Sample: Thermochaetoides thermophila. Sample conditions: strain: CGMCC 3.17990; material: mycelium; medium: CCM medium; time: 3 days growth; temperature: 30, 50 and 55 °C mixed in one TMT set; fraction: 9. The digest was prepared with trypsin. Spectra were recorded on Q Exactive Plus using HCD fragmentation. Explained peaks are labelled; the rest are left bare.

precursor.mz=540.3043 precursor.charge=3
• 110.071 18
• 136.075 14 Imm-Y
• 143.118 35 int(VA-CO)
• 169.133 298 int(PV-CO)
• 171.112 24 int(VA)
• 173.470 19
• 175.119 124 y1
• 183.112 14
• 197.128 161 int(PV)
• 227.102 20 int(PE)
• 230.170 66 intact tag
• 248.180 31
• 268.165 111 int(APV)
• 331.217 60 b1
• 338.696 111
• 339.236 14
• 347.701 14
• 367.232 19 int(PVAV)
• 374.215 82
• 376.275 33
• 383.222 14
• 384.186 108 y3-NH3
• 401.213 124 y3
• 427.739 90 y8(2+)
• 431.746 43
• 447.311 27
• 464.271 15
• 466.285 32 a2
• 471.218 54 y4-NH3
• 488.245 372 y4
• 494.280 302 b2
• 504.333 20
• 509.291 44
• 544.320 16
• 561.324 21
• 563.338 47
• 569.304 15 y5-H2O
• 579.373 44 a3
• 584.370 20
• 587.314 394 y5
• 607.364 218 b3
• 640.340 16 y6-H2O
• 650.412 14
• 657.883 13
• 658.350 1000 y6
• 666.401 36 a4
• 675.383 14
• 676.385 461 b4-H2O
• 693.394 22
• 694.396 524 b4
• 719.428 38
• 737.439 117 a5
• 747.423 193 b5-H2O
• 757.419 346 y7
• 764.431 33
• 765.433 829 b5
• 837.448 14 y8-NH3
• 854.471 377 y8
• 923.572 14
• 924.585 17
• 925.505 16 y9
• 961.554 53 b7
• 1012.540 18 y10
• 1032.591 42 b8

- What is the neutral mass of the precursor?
  Subtract 1.00728 from the m/z and multiply the result by 3: 1617.891 Da.

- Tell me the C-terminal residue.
  Arginine, symbol R.

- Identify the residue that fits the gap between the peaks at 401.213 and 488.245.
  A gap of 87.032 fits serine (S), residue mass 87.032.

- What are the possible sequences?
    [TMT6plex]-TYISAPVAVSPER: 0.99

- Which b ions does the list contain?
  b1, b2, b3, b4, b5, b7 and b8.

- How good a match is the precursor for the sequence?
  The m/z calculates to 540.3049, so the error is -1.1 ppm.